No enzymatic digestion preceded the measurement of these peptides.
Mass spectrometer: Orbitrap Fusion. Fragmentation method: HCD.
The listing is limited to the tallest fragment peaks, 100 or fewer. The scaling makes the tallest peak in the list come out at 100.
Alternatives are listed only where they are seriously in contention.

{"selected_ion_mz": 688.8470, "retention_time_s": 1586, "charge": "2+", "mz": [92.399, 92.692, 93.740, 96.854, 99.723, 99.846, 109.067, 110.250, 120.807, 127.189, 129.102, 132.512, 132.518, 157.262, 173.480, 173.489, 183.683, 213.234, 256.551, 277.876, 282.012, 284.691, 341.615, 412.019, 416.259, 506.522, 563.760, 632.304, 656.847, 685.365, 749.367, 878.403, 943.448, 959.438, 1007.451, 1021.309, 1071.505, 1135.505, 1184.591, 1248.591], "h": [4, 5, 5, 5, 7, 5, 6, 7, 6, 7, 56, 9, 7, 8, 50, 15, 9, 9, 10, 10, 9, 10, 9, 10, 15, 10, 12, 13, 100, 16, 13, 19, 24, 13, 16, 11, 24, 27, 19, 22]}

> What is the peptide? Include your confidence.
* KLQEEGM(+15.99)ERQL | 0.99

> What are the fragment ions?
ion	m/z
precursor-CH4SO++	656.847
y9	1135.505
y9-CH4SO	1071.505
y8-CH4SO	943.448
y10	1248.591
y7	878.403
y10-CH4SO	1184.591
b6	685.365
y8	1007.451
y3	416.259
y6	749.367

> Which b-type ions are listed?
b6.

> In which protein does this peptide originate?
E3 ubiquitin-protein ligase LRSAM1 (LRSAM1, Q6UWE0), residues 564 to 574.

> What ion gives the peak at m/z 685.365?
m/z 685.365: b6, the first 6 residues (KLQEEG), charge 1+.